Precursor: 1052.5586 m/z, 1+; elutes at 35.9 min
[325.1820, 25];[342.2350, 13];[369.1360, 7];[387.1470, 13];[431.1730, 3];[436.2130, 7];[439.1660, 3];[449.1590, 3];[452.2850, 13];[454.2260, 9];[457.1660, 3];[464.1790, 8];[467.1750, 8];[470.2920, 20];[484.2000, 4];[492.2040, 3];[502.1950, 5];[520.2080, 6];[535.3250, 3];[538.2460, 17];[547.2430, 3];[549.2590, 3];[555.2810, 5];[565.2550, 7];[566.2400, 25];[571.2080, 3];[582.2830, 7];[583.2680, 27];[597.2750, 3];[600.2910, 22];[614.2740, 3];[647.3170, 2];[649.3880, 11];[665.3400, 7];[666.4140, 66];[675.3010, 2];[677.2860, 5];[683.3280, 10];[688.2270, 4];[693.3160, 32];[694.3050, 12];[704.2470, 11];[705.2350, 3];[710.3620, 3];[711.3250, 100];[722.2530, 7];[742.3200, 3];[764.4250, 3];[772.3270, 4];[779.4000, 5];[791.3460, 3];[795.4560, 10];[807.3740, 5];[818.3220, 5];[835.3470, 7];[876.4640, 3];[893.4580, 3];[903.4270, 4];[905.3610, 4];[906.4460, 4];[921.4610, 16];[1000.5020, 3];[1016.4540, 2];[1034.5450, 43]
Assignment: QEEPVQPLL
How sure: firm, 99%
Runners-up: none in contention
Elemental formula: C47H77N11O16
Backbone bonds with an ion: 6 of 8
Protein match: Probable RNA polymerase II nuclear localization protein SLC7A6OS (SLC7A6OS, Q96CW6)
Measured neutral mass: 1051.551 Da
Identified fragments:
ion	m/z
internal PVQ	325.1820
y3+	342.2350
b3+	387.1470
y4-H2O+	452.2850
internal EPVQ	454.2260
b4-NH3+	467.1750
y4+	470.2920
b4+	484.2000
internal PVQPL	535.3250
a5+	555.2810
b5-H2O+	565.2550
b5-NH3+	566.2400
b5+	583.2680
y6-NH3+	649.3880
y6+	666.4140
a6+	683.3280
b6-H2O+	693.3160
b6-NH3+	694.3050
b6+	711.3250
b7-NH3+	791.3460
y7+	795.4560
a8+	893.4580
b8+	921.4610
precursor-H2O+	1034.5450

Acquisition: Sampled organism(s): Homo sapiens. The study maps the HLA class I immunopeptidome of mesothelioma to find candidate vaccine antigens such as cancer-testis antigens, endogenous retrovirus peptides and modified peptides. This deposit holds four pleural effusion cell samples, one per patient with epithelioid mesothelioma, each analysed once; there is no control group. Conditions of this sample: material: pleural effusion cells; clinical group: epithelioid malignant pleural mesothelioma; extract: HLA class I peptides (W6/32 immunoprecipitation). No protease was used to prepare these peptides. The data come from Bruker Daltonics timsTOF series.